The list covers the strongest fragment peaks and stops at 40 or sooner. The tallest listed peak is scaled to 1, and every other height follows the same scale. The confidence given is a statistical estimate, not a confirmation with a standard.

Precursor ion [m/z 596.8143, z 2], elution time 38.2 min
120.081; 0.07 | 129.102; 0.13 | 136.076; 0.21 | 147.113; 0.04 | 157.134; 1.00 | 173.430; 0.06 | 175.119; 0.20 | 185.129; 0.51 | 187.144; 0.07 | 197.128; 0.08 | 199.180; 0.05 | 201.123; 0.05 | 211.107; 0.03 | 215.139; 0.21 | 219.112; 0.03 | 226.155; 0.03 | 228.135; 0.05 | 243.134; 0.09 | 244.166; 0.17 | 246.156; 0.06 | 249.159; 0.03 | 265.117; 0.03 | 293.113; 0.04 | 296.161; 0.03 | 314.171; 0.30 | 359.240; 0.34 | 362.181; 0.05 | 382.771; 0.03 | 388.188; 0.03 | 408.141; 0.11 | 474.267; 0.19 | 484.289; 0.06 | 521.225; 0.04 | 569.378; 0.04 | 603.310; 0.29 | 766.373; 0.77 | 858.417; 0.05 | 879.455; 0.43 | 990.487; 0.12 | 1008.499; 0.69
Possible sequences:
#1 AIEIYEDIAR 0.99
Mods: none | Precursor mass error: +0.4 ppm | Intensity explained: 83% | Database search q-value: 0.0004 | Order not shown by the fragments: A1-I2
Interpreted peaks: 157.13 a2; 766.37 y6; 1008.50 y8; 185.13 b2; 879.46 y7; 359.24 y3; 314.17 b3; 603.31 y5; 136.08 imm Y; 215.14 int. IE-CO; 175.12 y1; 474.27 y4; 990.49 y8-H2O; 408.14 int. YED; 243.13 int. IE; 246.16 y2; 521.23 int. IYED; 293.11 int. YE; 265.12 int. YE-CO; 296.16 b3-H2O

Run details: The protease here was trypsin. The measurements used Orbitrap Fusion as the mass spectrometer and HCD for fragmentation.